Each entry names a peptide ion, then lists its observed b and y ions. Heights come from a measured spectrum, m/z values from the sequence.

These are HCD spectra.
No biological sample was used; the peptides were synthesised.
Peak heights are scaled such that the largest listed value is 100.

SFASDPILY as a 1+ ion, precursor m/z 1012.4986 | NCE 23
235.108 2 b2
295.165 5 y2
306.145 3 b3
505.302 100 y4
508.204 19 b5
605.257 6 b6
620.329 9 y5
707.361 6 y6
718.341 55 b7
778.398 6 y7
831.425 94 b8

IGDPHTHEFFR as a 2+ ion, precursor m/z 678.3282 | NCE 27
175.119 3 y1
286.140 3 b3
322.187 2 y2
469.256 5 y3
487.236 8 y7(2+)
520.251 3 b5
535.762 100 y8(2+)
593.275 4 y9(2+)
598.298 4 y4
621.299 2 b6
621.786 8 y10(2+)
735.357 9 y5
836.405 16 y6
887.401 2 b8
973.464 3 y7
1070.517 3 y8
1181.537 1 b10

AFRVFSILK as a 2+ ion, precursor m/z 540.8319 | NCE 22
147.113 60 y1
219.113 15 b2
260.197 36 y2
375.214 3 b3
411.237 8 b7(2+)
460.313 8 y4
467.779 3 b8(2+)
621.351 4 b5
706.450 4 y6
708.383 13 b6
821.467 79 b7
934.551 100 b8

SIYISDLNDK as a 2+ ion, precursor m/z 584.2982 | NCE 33
147.113 9 y1
201.123 42 b2
262.140 10 y2
364.187 23 b3
376.183 25 y3
489.267 25 y4
564.303 3 b5
604.294 14 y5
691.326 100 y6
804.410 42 y7
967.473 68 y8

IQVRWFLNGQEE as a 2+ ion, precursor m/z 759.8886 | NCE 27
148.060 12 y1
242.150 39 b2
277.103 34 y2
341.218 8 b3
405.162 7 y3
415.737 4 b6(2+)
462.183 11 y4
472.279 4 b7(2+)
497.319 24 b4
529.301 12 b8(2+)
557.811 24 b9(2+)
576.226 17 y5
621.841 18 b10(2+)
683.399 21 b5
686.362 27 b11(2+)
689.310 15 y6
830.467 65 b6
836.378 4 y7
943.551 100 b7
1022.458 3 y8
1057.594 79 b8
1114.616 31 b9
1178.559 12 y9
1242.674 69 b10
1277.627 25 y10
1371.717 7 b11
1405.686 2 y11

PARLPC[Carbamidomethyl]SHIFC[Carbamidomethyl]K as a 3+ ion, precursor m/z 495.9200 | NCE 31
147.113 38 y1
169.097 6 b2
219.645 3 b4(2+)
268.171 6 b5(2+)
307.143 35 y2
325.198 7 b3
348.187 8 b6(2+)
352.681 19 y5(2+)
391.703 4 b7(2+)
396.197 6 y6(2+)
438.282 12 b4
454.212 33 y3
460.232 100 b8(2+)
516.774 44 b9(2+)
524.739 9 y8(2+)
567.296 30 y4
581.281 3 y9(2+)
590.308 23 b10(2+)
659.331 5 y10(2+)
670.324 13 b11(2+)
694.850 19 y11(2+)
695.366 28 b6
704.355 13 y5
782.398 22 b7
791.387 14 y6
919.457 13 b8
951.418 3 y7
1032.541 3 b9

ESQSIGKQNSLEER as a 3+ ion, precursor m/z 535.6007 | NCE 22
217.082 3 b2
273.648 1 y4(2+)
304.162 3 y2
317.164 1 y5(2+)
345.140 1 b3
374.185 1 y6(2+)
432.173 1 b4
433.204 11 y3
438.215 2 y7(2+)
502.262 3 y8(2+)
530.257 7 b10(2+)
530.773 100 y9(2+)
546.288 12 y4
587.315 19 y10(2+)
630.831 41 y11(2+)
633.320 6 y5
694.860 9 y12(2+)
738.376 2 y13(2+)
747.363 4 y6
875.422 1 y7